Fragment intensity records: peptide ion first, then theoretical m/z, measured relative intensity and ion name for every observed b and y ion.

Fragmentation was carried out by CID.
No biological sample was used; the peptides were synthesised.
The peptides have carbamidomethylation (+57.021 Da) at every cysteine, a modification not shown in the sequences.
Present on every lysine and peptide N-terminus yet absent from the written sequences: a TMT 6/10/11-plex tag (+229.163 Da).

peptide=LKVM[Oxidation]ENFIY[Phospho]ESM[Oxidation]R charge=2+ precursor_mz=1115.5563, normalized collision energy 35
m/z:343.254, int:10, label:b1
m/z:409.186, int:30, label:y3
m/z:538.229, int:20, label:y4
m/z:700.512, int:170, label:b2
m/z:725.431, int:10, label:b8^2
m/z:781.259, int:60, label:y5
m/z:799.581, int:130, label:b3
m/z:846.945, int:20, label:b9^2
m/z:894.343, int:30, label:y6
m/z:911.467, int:40, label:b10^2
m/z:944.433, int:30, label:y12^2
m/z:946.616, int:60, label:b4
m/z:954.983, int:20, label:b11^2
m/z:1028.500, int:70, label:b12^2
m/z:1041.411, int:60, label:y7
m/z:1075.659, int:999, label:b5
m/z:1155.454, int:90, label:y8
m/z:1189.702, int:50, label:b6
m/z:1284.497, int:20, label:y9
m/z:1336.770, int:40, label:b7
m/z:1431.532, int:50, label:y10
m/z:1449.854, int:90, label:b8
m/z:1530.600, int:30, label:y11
m/z:1692.884, int:30, label:b9
m/z:1821.926, int:70, label:b10
m/z:1887.858, int:10, label:y12

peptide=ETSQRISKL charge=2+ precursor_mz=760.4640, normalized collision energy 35
m/z:359.213, int:100, label:b1
m/z:416.230, int:75, label:b5^2
m/z:460.260, int:75, label:b2
m/z:487.321, int:50, label:y6^2
m/z:489.360, int:75, label:y2
m/z:516.288, int:250, label:b7^2
m/z:530.837, int:50, label:y7^2
m/z:547.292, int:50, label:b3
m/z:576.392, int:100, label:y3
m/z:581.361, int:999, label:y8^2
m/z:675.351, int:100, label:b4
m/z:689.476, int:375, label:y4
m/z:694.917, int:999, label:b8^2
m/z:831.452, int:75, label:b5
m/z:845.577, int:50, label:y5
m/z:944.536, int:50, label:b6
m/z:973.636, int:50, label:y6
m/z:1031.568, int:50, label:b7
m/z:1060.668, int:75, label:y7
m/z:1161.715, int:125, label:y8

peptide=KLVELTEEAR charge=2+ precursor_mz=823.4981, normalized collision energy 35
m/z:246.156, int:260, label:y2
m/z:375.199, int:210, label:y3
m/z:504.241, int:50, label:y4
m/z:521.357, int:150, label:b5^2
m/z:530.288, int:40, label:y9^2
m/z:571.881, int:150, label:b6^2
m/z:587.428, int:619, label:b1
m/z:605.289, int:80, label:y5
m/z:636.402, int:430, label:b7^2
m/z:700.512, int:999, label:b2
m/z:718.373, int:739, label:y6
m/z:736.442, int:519, label:b9^2
m/z:799.581, int:330, label:b3
m/z:847.416, int:190, label:y7
m/z:928.623, int:799, label:b4
m/z:946.484, int:360, label:y8
m/z:1041.707, int:250, label:b5
m/z:1059.568, int:569, label:y9
m/z:1142.755, int:160, label:b6
m/z:1271.797, int:440, label:b7
m/z:1400.840, int:929, label:b8
m/z:1471.877, int:290, label:b9

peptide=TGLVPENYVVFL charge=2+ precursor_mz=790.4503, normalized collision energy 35
m/z:279.170, int:296, label:y2
m/z:378.239, int:111, label:y3
m/z:477.307, int:37, label:y4
m/z:501.323, int:74, label:b3
m/z:600.392, int:999, label:b4
m/z:826.487, int:37, label:b6
m/z:940.530, int:111, label:b7
m/z:980.509, int:629, label:y8
m/z:1103.593, int:222, label:b8
m/z:1202.662, int:407, label:b9
m/z:1301.730, int:777, label:b10

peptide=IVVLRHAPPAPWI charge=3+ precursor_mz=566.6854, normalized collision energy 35
m/z:318.181, int:10, label:y2
m/z:415.234, int:140, label:y3
m/z:474.321, int:10, label:b6^2
m/z:509.840, int:210, label:b7^2
m/z:522.791, int:150, label:y9^2
m/z:558.366, int:10, label:b8^2
m/z:628.867, int:40, label:y11^2
m/z:642.411, int:999, label:b10^2
m/z:680.377, int:70, label:y6
m/z:690.938, int:20, label:b11^2
m/z:783.977, int:170, label:b12^2

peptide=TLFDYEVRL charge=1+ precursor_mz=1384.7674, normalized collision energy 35
m/z:387.271, int:60, label:y3
m/z:444.302, int:20, label:b2
m/z:516.314, int:20, label:y4
m/z:591.370, int:30, label:b3
m/z:679.377, int:999, label:y5
m/z:706.397, int:360, label:b4
m/z:794.404, int:30, label:y6
m/z:869.461, int:110, label:b5
m/z:941.473, int:20, label:y7
m/z:998.503, int:519, label:b6
m/z:1054.557, int:40, label:y8
m/z:1097.572, int:300, label:b7
m/z:1253.673, int:480, label:b8

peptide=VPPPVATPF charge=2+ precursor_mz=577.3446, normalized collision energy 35
m/z:263.139, int:649, label:y2
m/z:329.239, int:50, label:b1
m/z:364.187, int:40, label:y3
m/z:435.224, int:50, label:y4
m/z:523.344, int:10, label:b3
m/z:534.292, int:20, label:y5
m/z:719.465, int:100, label:b5
m/z:790.502, int:70, label:b6
m/z:825.451, int:50, label:y8
m/z:891.550, int:999, label:b7

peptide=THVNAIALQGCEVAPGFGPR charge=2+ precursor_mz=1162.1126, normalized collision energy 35
m/z:331.218, int:30, label:b1
m/z:468.277, int:230, label:b2
m/z:476.262, int:20, label:y4
m/z:533.283, int:40, label:y5
m/z:567.345, int:300, label:b3
m/z:630.336, int:609, label:y6
m/z:637.801, int:10, label:y12^2
m/z:681.388, int:400, label:b4
m/z:701.373, int:330, label:y7
m/z:752.425, int:609, label:b5
m/z:762.396, int:30, label:b12^2
m/z:800.441, int:250, label:y8
m/z:811.930, int:20, label:b13^2
m/z:821.922, int:20, label:y16^2
m/z:847.448, int:70, label:b14^2
m/z:865.509, int:679, label:b6
m/z:929.484, int:120, label:y9
m/z:936.546, int:549, label:b7
m/z:997.007, int:90, label:y19^2
m/z:998.020, int:20, label:b17^2
m/z:1049.630, int:440, label:b8
m/z:1075.057, int:30, label:b19^2
m/z:1089.515, int:100, label:y10
m/z:1146.536, int:460, label:y11
m/z:1177.689, int:230, label:b9
m/z:1234.711, int:60, label:b10
m/z:1274.595, int:350, label:y12
m/z:1387.679, int:509, label:y13
m/z:1394.741, int:30, label:b11
m/z:1458.716, int:999, label:y14
m/z:1523.784, int:160, label:b12
m/z:1571.800, int:340, label:y15
m/z:1622.852, int:240, label:b13
m/z:1642.837, int:190, label:y16
m/z:1693.889, int:420, label:b14
m/z:1756.880, int:519, label:y17
m/z:1847.964, int:10, label:b16
m/z:1855.948, int:160, label:y18
m/z:1993.007, int:90, label:y19
m/z:1995.032, int:30, label:b17